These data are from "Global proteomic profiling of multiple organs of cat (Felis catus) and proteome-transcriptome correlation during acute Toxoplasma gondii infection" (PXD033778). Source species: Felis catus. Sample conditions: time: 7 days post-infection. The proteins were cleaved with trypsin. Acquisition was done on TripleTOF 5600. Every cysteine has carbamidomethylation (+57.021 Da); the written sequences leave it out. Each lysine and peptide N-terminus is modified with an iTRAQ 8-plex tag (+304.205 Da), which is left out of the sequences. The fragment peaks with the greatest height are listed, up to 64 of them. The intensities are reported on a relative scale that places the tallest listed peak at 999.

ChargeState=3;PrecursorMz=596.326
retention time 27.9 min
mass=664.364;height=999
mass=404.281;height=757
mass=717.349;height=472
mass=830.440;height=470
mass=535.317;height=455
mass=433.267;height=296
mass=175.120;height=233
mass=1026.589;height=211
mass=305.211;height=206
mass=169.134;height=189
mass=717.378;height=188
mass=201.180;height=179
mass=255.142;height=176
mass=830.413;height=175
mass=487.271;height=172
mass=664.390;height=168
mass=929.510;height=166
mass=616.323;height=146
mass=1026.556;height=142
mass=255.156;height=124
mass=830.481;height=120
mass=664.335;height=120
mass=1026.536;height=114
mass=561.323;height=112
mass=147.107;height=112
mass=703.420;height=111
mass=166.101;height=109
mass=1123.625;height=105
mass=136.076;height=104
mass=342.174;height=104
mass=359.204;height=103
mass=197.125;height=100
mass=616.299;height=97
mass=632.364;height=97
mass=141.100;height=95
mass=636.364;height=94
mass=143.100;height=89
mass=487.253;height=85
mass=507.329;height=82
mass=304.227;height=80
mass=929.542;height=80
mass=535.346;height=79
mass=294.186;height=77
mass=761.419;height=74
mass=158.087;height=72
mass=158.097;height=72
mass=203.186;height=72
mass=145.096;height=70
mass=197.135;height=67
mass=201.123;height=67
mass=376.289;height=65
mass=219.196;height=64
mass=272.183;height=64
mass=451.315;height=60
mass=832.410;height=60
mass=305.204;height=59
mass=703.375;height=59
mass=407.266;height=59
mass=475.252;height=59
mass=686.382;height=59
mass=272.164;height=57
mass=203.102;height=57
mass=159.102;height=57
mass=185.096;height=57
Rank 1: VMEPPVITEQSPR
Match confidence: secure, 99%
Molecular formula: C71[13C]7H131N20[15N]O24S
Theoretical neutral mass: 1785.9602 Da
Bonds covered: 11 of 12
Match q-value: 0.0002
Source protein: L1 cell adhesion molecule (L1CAM, A0ABI7VRW1)
Taxon: Felis catus
Observed mass: 1785.956 Da
Order not shown by the fragments: S11-P12
Fragment ions:
mass=664.364;height=999 b3
mass=404.281;height=757 b1
mass=717.349;height=472 y6
mass=830.440;height=470 y7
mass=535.317;height=455 b2
mass=433.267;height=296 n/a
mass=175.120;height=233 y1
mass=1026.589;height=211 n/a
mass=305.211;height=206 intact tag
mass=169.134;height=189 n/a
mass=717.378;height=188 n/a
mass=201.180;height=179 n/a
mass=255.142;height=176 y2-NH3
mass=830.413;height=175 n/a
mass=487.271;height=172 y4
mass=664.390;height=168 n/a
mass=929.510;height=166 y8
mass=616.323;height=146 n/a
mass=1026.556;height=142 y9
mass=255.156;height=124 n/a
mass=830.481;height=120 n/a
mass=664.335;height=120 n/a
mass=1026.536;height=114 n/a
mass=561.323;height=112 n/a
mass=147.107;height=112 n/a
mass=703.420;height=111 n/a
mass=166.101;height=109 n/a
mass=1123.625;height=105 y10
mass=136.076;height=104 n/a
mass=342.174;height=104 y3-NH3
mass=359.204;height=103 y3
mass=197.125;height=100 n/a
mass=616.299;height=97 y5
mass=632.364;height=97 n/a
mass=141.100;height=95 n/a
mass=636.364;height=94 a3
mass=143.100;height=89 n/a
mass=487.253;height=85 n/a
mass=507.329;height=82 a2
mass=304.227;height=80 n/a
mass=929.542;height=80 n/a
mass=535.346;height=79 n/a
mass=294.186;height=77 n/a
mass=761.419;height=74 b4
mass=158.087;height=72 n/a
mass=158.097;height=72 n/a
mass=203.186;height=72 n/a
mass=145.096;height=70 n/a
mass=197.135;height=67 n/a
mass=201.123;height=67 n/a
mass=376.289;height=65 a1
mass=219.196;height=64 n/a
mass=272.183;height=64 n/a
mass=451.315;height=60 n/a
mass=832.410;height=60 n/a
mass=305.204;height=59 n/a
mass=703.375;height=59 n/a
mass=407.266;height=59 internal-PPVI
mass=475.252;height=59 n/a
mass=686.382;height=59 n/a
mass=272.164;height=57 n/a
mass=203.102;height=57 n/a
mass=159.102;height=57 n/a
mass=185.096;height=57 n/a